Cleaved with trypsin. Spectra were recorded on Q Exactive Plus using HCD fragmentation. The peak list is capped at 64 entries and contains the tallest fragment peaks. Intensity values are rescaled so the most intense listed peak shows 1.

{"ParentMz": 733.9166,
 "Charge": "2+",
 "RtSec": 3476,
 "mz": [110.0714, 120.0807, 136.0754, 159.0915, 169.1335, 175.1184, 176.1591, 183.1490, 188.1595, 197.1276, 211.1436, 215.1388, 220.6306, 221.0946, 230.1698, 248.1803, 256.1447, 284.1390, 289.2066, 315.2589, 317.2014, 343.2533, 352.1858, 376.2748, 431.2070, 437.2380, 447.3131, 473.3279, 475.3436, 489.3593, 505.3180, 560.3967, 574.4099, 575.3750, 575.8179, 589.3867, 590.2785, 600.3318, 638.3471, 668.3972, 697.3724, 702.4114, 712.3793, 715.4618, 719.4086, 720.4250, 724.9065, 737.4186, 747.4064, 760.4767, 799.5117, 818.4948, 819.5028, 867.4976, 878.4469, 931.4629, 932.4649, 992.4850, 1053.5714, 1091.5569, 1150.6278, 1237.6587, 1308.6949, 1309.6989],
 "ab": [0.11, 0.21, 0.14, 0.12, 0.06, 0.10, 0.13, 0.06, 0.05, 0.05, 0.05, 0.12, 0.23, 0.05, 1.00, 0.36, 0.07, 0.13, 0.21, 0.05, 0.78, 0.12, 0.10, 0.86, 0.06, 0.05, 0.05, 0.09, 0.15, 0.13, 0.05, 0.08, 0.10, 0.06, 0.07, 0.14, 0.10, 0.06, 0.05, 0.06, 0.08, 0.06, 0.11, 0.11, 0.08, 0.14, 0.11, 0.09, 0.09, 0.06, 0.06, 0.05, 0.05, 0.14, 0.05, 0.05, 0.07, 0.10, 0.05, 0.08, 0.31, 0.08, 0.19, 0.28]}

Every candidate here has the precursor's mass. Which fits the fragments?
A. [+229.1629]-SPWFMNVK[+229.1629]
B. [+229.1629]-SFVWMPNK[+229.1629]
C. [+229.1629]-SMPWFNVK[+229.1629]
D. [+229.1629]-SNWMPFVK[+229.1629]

[+229.1629]-SPWFMNVK[+229.1629], candidate A.

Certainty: 0.99
Peak assignments: Imm-F 120.08; Imm-W 159.09; tag ion 230.17; internal PW-CO 256.14; internal PW 284.14; a1 289.21; b1 317.20; y1 376.27; internal PWF 431.21; y2 475.34; y7 2+ 575.82; y3 589.39; b3 600.33; y4-H2O 702.41; a4 719.41; y4 720.43; precursor-H2O 2+ 724.91; b4 747.41; y5 867.50; b5 878.45; b6 992.49; y6 1053.57; b7 1091.56; y7 1150.63